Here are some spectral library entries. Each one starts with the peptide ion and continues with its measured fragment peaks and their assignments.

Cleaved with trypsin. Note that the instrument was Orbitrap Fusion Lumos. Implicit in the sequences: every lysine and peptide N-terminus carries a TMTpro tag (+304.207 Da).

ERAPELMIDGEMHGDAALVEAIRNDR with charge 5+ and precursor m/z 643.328
• (110.071 41) = imm. H
• (175.119 20) = y1
• (226.814 29)
• (226.830 23)
• (227.102 3) = int(PE)
• (232.176 3)
• (295.682 6) = b2++
• (302.097 4) = int(DGE)
• (305.214 5) = cleaved tag
• (315.130 3) = int(GDAA)
• (322.240 3)
• (323.224 5)
• (372.709 14) = y6++
• (404.186 3) = y3
• (418.294 3)
• (433.272 7)
• (434.254 4) = b1
• (442.314 4)
• (444.247 6) = b5++
• (451.320 11)
• (459.760 3)
• (499.359 3)
• (500.790 7) = b6++
• (512.933 46) = y14+++
• (513.268 52) = y14+++ isotope
• (534.317 4)
• (556.612 9) = y15+++
• (556.947 10) = y15+++ isotope
• (566.312 13) = b7++
• (579.323 6)
• (614.343 32) = y11++
• (662.983 20)
• (671.858 21) = y12++
• (680.366 26) = b9++
• (680.868 30) = b9++ isotope
• (686.662 18)
• (700.367 100) = y13++
• (709.378 21)
• (764.374 23)
• (768.896 29) = y14++
• (769.398 32) = y14++ isotope
• (773.398 75) = b11++
• (834.413 9) = y15++
• (838.917 22) = b12++
• (839.419 38) = b12++ isotope
• (856.425 9) = y7-NH3
• (870.459 4) = b5-NH3
• (927.447 7) = y17++
• (956.493 4)
• (984.957 6) = y18++
• (1042.008 7)
• (1053.569 3)
• (1054.558 3)
• (1125.677 5)
• (1126.671 13)
• (1131.617 4) = b7
• (1199.596 5)
• (1225.620 5)
• (1362.659 3)
• (1363.687 3)
• (1385.661 3)
• (1386.645 4)
• (1546.789 4)
• (2981.251 11)
Chance of being right: 0.99

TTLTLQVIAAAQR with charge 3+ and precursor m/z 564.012
• (175.119 12) = y1
• (187.144 6) = int(TL-CO)
• (200.103 3) = int(AQ)
• (200.139 4) = int(QV-CO)
• (215.139 5) = int(TL)
• (226.815 12)
• (226.831 9)
• (228.134 3) = int(QV)
• (233.180 4)
• (242.150 12) = int(LQ)
• (269.124 3)
• (286.150 9) = y2-NH3
• (303.177 4) = y2
• (305.214 4) = cleaved tag
• (338.222 4)
• (340.161 4)
• (352.219 30)
• (357.188 6) = y3-NH3
• (361.224 19)
• (374.214 14) = y3
• (394.763 7)
• (406.262 12) = b1
• (408.761 20)
• (417.766 5)
• (419.748 6)
• (445.251 36) = y4
• (451.318 10)
• (461.304 4)
• (489.300 8) = b2-H2O
• (499.260 4) = y5-NH3
• (506.308 2)
• (507.309 34) = b2
• (516.288 81) = y5
• (531.330 5)
• (548.374 2)
• (592.399 8) = a3
• (602.382 5) = b3-H2O
• (612.347 4) = y6-NH3
• (619.390 3)
• (620.393 53) = b3
• (629.372 100) = y6
• (677.408 8)
• (693.444 4) = a4
• (702.429 3)
• (703.430 74) = b4-H2O
• (706.429 3)
• (720.438 4)
• (721.441 92) = b4
• (724.439 6)
• (728.440 59) = y7
• (806.532 3) = a5
• (816.513 10) = b5-H2O
• (833.526 2)
• (834.524 25) = b5
• (839.472 17) = y8-NH3
• (851.550 3)
• (856.498 33) = y8
• (934.586 3) = a6
• (944.574 1) = b6-H2O
• (961.588 2)
• (962.583 23) = b6
• (969.584 4) = y9
• (1061.653 5) = b7
• (1418.854 1)
Chance of being right: 0.99